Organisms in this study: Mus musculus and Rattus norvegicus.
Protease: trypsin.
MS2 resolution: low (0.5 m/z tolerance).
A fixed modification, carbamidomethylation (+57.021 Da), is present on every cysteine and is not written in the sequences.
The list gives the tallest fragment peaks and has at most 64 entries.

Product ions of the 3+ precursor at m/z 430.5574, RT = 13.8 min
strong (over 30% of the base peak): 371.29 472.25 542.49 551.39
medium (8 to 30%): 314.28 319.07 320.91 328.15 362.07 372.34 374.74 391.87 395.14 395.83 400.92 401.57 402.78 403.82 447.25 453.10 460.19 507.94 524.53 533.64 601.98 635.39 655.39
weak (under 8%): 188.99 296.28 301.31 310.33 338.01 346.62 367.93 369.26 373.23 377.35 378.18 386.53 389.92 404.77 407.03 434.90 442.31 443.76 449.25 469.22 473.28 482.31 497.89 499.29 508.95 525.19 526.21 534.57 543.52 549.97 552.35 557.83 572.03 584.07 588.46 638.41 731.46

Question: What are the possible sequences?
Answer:
1. STSKNHYTPVR (0.99)

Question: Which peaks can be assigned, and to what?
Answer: 328.15 -> b_6++, 371.29 -> y_3+, 372.34 -> y_3+ isotope, 400.92 -> b_7-H2O++, 443.76 -> y_7++, 460.19 -> b_8++, 472.25 -> y_4+, 473.28 -> y_4+ isotope, 507.94 -> y_8++, 542.49 -> y_9-H2O++, 551.39 -> y_9++, 601.98 -> y_10++, 635.39 -> y_5+, 655.39 -> b_6+

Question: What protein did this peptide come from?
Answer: Protein shisa-6 (Shisa6, Q3UH99, Mus musculus), residues 256 to 266 (not unique: other genes encoding it, 2).

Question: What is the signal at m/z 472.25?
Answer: At m/z 472.25 the ion is y_4+, which denotes the last 4 residues (TPVR), charge 1+.

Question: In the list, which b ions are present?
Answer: b6 and b8.